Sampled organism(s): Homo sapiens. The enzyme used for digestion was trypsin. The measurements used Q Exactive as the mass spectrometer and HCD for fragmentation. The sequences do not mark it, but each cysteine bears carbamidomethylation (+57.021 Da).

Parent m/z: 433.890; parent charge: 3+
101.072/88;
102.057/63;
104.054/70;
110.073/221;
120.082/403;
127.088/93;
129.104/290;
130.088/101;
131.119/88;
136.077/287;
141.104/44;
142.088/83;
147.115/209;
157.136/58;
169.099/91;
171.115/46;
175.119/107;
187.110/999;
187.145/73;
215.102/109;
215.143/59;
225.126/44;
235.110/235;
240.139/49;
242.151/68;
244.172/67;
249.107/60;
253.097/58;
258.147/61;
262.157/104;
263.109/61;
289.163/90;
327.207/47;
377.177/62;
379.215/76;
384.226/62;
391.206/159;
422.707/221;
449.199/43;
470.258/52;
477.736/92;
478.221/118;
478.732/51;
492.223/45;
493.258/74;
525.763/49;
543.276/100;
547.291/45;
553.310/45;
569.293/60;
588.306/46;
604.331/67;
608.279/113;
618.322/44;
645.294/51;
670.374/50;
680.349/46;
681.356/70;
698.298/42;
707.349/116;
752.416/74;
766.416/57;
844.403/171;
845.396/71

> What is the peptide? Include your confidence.
- DVLQHVDSMQK [0.99]

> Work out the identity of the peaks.
101.072 -> Q immonium, 104.054 -> M immonium, 110.073 -> H immonium, 129.104 -> y1-H2O, 130.088 -> y1-NH3, 147.115 -> y1, 187.110 -> a2, 215.102 -> b2, 258.147 -> y2-NH3, 379.215 -> internal LQH, 422.707 -> y7++, 477.736 -> y8-H2O++, 478.221 -> y8-NH3++, 493.258 -> y4, 543.276 -> y9++, 608.279 -> y5, 707.349 -> y6, 844.403 -> y7

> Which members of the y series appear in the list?
y1, y4, y5, y6, y7 and y9.

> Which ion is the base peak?
Ion: a2. m/z: 187.110. Corresponds to the first 2 residues (DV), charge 1+, minus CO.